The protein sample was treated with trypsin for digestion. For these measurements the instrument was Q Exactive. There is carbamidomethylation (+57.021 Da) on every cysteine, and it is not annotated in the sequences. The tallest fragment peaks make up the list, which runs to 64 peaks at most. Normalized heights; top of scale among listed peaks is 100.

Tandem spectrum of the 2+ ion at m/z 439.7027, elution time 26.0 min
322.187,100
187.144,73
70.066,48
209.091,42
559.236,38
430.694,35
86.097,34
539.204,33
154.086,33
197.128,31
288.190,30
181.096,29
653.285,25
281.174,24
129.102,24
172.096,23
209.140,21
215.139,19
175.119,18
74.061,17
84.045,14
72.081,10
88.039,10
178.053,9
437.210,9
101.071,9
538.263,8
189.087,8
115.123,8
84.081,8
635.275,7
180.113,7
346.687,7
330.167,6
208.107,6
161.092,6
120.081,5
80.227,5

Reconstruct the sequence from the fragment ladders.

From precursor m/z 439.7027 and charge 2+, the neutral mass comes to 877.391 Da.

Stepping through the y ions from the C-terminus, beginning from water plus a proton (19.018):
y1 175.119: +156.101 = R
y2 322.187: +147.068 = F
y3 437.210: +115.023 = D
y4 538.263: +101.053 = T
y5 653.285: +115.022 = D
From the last y ion to the whole peptide (MH+): 225.11 = a gap (could be P + Q, in either order)

So far the sequence reads <225.11>DTDFR, with masses in place of the unread parts.

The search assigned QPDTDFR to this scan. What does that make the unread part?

225.11 Da is QP, whose residues add up to 225.111.
Total: 877.393 Da calculated, 877.391 Da from the precursor.

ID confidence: confident
Peak annotations: 70.066 [imm P], 74.061 [imm T], 84.045 [imm Q-NH3], 88.039 [imm D], 101.071 [a1+], 120.081 [imm F], 175.119 [y1+], 208.107 [b2-H2O+], 209.091 [b2-NH3+], 322.187 [y2+], 430.694 [p-H2O++], 437.210 [y3+], 538.263 [y4+], 539.204 [b5-H2O+], 635.275 [y5-H2O+], 653.285 [y5+]